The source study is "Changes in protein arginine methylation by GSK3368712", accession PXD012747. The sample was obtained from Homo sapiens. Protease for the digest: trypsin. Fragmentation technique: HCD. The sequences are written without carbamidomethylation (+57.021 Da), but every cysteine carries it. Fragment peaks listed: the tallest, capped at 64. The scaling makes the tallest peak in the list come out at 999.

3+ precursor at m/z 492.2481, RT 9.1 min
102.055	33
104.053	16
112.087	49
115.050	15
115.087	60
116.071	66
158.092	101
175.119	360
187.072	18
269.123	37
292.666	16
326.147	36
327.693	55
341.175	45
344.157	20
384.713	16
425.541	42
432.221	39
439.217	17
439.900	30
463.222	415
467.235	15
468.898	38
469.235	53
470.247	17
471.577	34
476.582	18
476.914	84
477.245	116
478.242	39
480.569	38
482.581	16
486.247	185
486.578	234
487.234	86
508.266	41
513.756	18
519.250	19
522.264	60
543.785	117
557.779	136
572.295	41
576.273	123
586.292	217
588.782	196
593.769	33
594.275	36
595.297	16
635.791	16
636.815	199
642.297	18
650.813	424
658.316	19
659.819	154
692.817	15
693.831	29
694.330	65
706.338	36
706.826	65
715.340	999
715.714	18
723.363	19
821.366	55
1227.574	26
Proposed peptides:
1. GGR[+28.0313]GGGR[+28.0313]GGMGSAGER (confidence 90%)
Modified residues: dimethylation on R3 and dimethylation on R7 | Chemical formula: C56H99N25O20S | Matched intensity: 42% | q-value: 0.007
Fragment assignments:
175.119 → y(1)
432.221 → y(4)
519.250 → y(5)
576.273 → y(6)
821.366 → y(9)
588.782 → y(13)++
115.050 → b(2)
470.247 → b(6)
327.693 → b(7)++
384.713 → b(9)++
522.264 → b(12)++
557.779 → b(13)++
586.292 → b(14)++
650.813 → b(15)++
158.092 → y(1)-NH3
344.157 → y(3)-NH3
642.297 → b(15)-NH3++
486.247 → precursor-H2O+++
486.578 → precursor-NH3+++
187.072 → internal GE
102.055 → imm(E)
104.053 → imm(M)
112.087 → imm(R-NH3)